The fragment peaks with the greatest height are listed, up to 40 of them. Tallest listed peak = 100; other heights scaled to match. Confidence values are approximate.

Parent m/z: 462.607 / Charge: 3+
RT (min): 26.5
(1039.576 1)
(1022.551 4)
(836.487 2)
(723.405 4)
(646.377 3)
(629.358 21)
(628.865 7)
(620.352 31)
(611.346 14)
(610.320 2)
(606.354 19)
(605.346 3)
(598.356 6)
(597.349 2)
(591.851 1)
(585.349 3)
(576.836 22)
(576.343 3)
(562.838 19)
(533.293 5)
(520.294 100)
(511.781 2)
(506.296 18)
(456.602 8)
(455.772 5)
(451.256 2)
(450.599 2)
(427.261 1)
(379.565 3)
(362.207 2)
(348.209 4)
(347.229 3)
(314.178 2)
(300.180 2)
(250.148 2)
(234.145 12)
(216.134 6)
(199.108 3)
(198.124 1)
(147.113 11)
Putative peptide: WRRQIIGEISK - 0.99
Calculated monoisotopic mass: 1384.7939 Da
Share of listed intensity explained: 68%
Cleavages seen: 8 of 10
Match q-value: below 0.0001
Peak identities:
(1039.576 1) <b8>
(1022.551 4) <b8-NH3>
(836.487 2) <b6-NH3>
(723.405 4) <b5-NH3>
(646.377 3) <y6>
(629.358 21) <?>
(628.865 7) <?>
(620.352 31) <b10^2>
(611.346 14) <b10-H2O^2>
(610.320 2) <b4-NH3>
(606.354 19) <?>
(605.346 3) <?>
(598.356 6) <?>
(597.349 2) <?>
(591.851 1) <y10-NH3^2>
(585.349 3) <?>
(576.836 22) <b9^2>
(576.343 3) <?>
(562.838 19) <?>
(533.293 5) <y5>
(520.294 100) <b8^2>
(511.781 2) <b8-NH3^2>
(506.296 18) <?>
(456.602 8) <p-H2O^3>
(455.772 5) <b7^2>
(451.256 2) <?>
(450.599 2) <?>
(427.261 1) <b6^2>
(379.565 3) <?>
(362.207 2) <b5-NH3^2>
(348.209 4) <?>
(347.229 3) <y3>
(314.178 2) <b4^2>
(300.180 2) <?>
(250.148 2) <b3^2>
(234.145 12) <y2>
(216.134 6) <y2-H2O>
(199.108 3) <?>
(198.124 1) <?>
(147.113 11) <y1>

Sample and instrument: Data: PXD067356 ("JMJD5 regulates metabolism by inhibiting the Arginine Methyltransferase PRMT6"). The study covers Homo sapiens and Mus musculus. Experimental condition: genotype: JMJD5 wild type. Proteins were subjected to digestion with trypsin. Precursors were fragmented using HCD; instrument: Orbitrap Fusion Lumos.